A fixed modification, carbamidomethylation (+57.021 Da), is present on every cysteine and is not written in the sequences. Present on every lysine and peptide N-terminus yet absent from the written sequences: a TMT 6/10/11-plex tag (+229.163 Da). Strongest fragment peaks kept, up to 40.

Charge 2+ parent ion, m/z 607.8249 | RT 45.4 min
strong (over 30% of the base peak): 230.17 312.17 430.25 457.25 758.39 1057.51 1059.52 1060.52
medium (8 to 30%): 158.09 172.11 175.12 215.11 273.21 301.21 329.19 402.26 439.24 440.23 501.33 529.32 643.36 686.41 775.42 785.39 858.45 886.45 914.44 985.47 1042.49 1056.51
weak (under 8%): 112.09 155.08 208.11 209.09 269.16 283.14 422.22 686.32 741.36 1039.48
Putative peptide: AEVNDQPGR
Confidence: 99%
Modifications: only the fixed ones | Elemental formula: C47[13C]4H84N15[15N]O18 | Theoretical neutral mass: 1213.6254 Da | Backbone bonds with an ion: 7 of 8 | Protein match: DUF3800 domain-containing protein (Dhaf_2004, B8FRC6) | Protein positions: 13-21 | Organism: Desulfitobacterium hafniense
Peak annotations:
758.39: b5
457.25: y4
430.25: b2
312.17: y3-NH3
230.17: tag ion
329.19: y3
439.24: y4-H2O
440.23: y4-NH3
175.12: y1
886.45: b6
529.32: b3
643.36: b4
301.21: b1
785.39: y7
158.09: y1-NH3
273.21: a1
402.26: a2
914.44: y8
858.45: a6
215.11: y2-NH3
501.33: a3
155.08: PG internal
686.32: y6
283.14: QPG internal
112.09: imm. R-NH3
741.36: b5-NH3

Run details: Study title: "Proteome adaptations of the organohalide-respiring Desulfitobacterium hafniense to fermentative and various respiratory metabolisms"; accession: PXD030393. The sample was taken from Desulfitobacterium hafniense DCB-2. Sample details: strain: DCB-2; material: cells; extract: OFF-Gel peptide fraction; fraction: 01. Proteins were cut into peptides with trypsin. Setup: Orbitrap Fusion Lumos, HCD.